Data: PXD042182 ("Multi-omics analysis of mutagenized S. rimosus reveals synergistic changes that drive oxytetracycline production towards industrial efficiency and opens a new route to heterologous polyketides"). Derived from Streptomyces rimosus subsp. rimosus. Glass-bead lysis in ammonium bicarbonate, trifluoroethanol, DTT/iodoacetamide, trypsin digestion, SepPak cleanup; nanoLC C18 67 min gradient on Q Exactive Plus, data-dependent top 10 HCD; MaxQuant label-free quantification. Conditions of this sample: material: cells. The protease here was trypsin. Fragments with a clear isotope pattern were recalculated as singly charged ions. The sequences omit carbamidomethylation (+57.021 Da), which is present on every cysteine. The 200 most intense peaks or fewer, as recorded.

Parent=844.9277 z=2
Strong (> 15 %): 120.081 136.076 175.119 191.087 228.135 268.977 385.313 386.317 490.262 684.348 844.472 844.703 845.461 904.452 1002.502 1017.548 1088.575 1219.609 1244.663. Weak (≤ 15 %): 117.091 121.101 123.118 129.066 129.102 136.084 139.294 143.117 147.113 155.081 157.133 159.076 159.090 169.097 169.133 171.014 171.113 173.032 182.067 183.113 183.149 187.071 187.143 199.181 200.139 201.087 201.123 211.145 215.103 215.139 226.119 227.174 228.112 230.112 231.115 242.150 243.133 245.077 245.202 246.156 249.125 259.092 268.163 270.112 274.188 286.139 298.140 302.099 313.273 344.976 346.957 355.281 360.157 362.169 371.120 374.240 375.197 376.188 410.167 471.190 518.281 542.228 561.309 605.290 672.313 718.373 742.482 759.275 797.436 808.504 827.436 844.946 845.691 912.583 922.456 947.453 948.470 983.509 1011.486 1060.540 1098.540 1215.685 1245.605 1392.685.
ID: LSDEGVAIWLDDLSR (almost certain)
PTMs: none; Monoisotopic mass: 1687.8417 Da; Precursor error: -0.5 ppm; Matched intensity: 22%; Bond coverage: 8 of 14; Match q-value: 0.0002; Taxon: Streptomyces rimosus; Neutral mass: 1687.841 Da; Residues the ladder does not order: L1-S2, D3-E4, G5-V6, A7-I8, D12-S14
Fragment assignments:
159.090: imm W
175.119: y1
183.113: b2-H2O
201.123: b2
228.135: int(GVA)
286.139: int(EGV)
298.140: b3-H2O
302.099: int(DEG)
490.262: y4
605.290: y5
718.373: y6
904.452: y7
1088.575: y9
1244.663: y11